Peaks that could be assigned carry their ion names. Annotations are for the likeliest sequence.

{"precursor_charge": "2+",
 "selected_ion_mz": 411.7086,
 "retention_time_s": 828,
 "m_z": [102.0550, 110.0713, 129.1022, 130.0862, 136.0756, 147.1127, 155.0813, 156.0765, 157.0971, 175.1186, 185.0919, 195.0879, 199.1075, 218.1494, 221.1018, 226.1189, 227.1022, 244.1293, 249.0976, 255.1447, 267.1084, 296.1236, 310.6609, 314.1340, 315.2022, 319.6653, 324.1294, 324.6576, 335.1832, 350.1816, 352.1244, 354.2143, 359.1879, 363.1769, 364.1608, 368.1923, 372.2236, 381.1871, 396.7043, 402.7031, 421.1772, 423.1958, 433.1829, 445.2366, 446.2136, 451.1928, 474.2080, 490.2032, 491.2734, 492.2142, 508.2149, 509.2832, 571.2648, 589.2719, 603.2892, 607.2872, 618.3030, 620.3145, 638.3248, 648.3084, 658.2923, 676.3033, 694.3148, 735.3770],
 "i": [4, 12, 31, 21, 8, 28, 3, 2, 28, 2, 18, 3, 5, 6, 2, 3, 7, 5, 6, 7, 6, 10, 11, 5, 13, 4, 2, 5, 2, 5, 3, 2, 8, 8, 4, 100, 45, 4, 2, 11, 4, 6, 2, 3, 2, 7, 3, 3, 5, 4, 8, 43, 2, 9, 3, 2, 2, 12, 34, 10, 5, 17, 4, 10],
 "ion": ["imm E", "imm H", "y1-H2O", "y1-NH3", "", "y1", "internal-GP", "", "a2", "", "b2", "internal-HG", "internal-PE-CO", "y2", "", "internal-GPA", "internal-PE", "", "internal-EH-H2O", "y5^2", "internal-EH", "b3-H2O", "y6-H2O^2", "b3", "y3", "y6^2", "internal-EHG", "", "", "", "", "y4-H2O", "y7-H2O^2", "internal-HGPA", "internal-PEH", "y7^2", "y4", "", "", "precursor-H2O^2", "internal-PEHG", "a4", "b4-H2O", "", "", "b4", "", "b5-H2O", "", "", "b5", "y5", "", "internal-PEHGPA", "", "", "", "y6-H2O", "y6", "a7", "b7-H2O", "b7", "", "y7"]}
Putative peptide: SPEHGPAK 0.99
Formula: C35H55N11O12
Theoretical neutral mass: 821.4032 Da
Cleavages seen: 7 of 7
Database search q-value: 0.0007
Precursor neutral mass: 821.403 Da
Cleavage: one end was not made by the enzyme
Residues whose order the peaks leave open: none

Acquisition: Conditions of this sample: run type: standard; material: synthetic tryptic peptide pool. Fragmentation by HCD; spectra measured on Orbitrap Fusion ETD. No biological sample was used; the peptides were synthesised.